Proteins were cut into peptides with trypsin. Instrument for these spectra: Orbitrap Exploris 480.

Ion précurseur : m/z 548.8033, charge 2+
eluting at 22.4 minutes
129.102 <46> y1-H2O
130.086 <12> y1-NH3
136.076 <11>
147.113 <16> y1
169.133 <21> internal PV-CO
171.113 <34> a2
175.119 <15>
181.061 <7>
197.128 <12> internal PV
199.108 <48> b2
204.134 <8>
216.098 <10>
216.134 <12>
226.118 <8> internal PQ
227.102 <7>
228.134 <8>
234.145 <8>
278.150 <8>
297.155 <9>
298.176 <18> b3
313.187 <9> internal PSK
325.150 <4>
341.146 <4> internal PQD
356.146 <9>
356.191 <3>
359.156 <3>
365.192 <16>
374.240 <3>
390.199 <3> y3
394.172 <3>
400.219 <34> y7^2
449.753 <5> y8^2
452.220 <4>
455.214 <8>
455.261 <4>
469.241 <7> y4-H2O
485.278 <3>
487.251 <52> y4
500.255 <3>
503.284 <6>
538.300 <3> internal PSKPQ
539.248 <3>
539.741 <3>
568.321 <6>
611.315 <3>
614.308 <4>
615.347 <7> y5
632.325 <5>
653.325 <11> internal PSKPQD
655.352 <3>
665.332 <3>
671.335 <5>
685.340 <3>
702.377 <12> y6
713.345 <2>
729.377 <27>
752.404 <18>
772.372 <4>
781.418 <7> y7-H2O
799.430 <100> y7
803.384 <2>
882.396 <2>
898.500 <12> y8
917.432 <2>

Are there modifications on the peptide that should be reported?
No modifications to list.

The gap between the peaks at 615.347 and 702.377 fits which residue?
It works out to 87.030, which fits serine (S) (residue mass 87.032).

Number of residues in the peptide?
It has 10 residues.

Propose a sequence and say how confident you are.
TPVPSKPQDK, probability 0.99
Likely interfering peptide: SKAPASSSSNPEEVQK (3+, m/z 549.27): b2 216.134, y3 374.240, b5 455.261, y4 503.284, y5 632.325, y6 729.377, b9 803.384, b10 917.432